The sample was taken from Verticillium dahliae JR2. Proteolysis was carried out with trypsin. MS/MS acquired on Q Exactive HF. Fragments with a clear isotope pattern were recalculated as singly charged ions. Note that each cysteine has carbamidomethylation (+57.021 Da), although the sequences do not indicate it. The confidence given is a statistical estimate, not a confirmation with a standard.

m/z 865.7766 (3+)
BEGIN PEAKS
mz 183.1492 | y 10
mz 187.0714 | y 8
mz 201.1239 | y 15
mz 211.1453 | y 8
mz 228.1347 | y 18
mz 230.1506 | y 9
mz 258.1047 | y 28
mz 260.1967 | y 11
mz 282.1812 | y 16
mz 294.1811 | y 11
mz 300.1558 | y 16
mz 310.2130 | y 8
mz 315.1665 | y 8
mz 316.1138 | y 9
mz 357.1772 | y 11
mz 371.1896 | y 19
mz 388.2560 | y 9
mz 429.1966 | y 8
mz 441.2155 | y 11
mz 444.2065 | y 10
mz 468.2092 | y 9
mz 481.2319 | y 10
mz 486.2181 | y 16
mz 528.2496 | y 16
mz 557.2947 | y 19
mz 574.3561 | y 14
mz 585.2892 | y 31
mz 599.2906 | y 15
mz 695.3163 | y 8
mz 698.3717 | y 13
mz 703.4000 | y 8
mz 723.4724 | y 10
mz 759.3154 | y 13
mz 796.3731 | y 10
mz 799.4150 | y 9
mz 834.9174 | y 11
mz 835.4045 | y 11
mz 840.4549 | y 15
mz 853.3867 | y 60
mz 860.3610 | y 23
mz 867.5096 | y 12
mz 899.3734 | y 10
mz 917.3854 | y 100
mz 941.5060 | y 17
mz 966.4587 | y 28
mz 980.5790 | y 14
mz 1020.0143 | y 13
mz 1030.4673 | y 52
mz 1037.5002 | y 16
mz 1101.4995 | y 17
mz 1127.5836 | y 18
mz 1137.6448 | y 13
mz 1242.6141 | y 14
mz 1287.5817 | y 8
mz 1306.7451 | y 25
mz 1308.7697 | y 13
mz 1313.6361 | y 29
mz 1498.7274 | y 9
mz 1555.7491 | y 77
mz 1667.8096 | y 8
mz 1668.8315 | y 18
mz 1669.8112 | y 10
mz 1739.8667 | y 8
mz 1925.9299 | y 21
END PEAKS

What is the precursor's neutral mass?
Mass (neutral) 2594.308 Da, computed as (m/z − 1.00728) × 3.

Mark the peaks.
260.1967 y2, 388.2560 y3, 574.3561 y5, 703.4000 y6, 840.4549 y7, 941.5060 y8, 1127.5836 y9, 1242.6141 y10, 1313.6361 y11, 1498.7274 y13, 1555.7491 y14, 1668.8315 y15, 834.9174 y15 2+, 1739.8667 y16, 1925.9299 y18, 1020.0143 y19 2+, 201.1239 b2, 557.2947 b5, 282.1812 b3-H2O, 228.1347 int. LGG, 300.1558 int. IDA, 315.1665 int. SVQ, 357.1772 int. VQE, 371.1896 int. QEI, 429.1966 int. EIDA, 444.2065 int. SVQE, 486.2181 int. QEID

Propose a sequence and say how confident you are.
  ISVQEIDAALGGQADWTHESVQLK: 99%

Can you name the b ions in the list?
b2 and b5.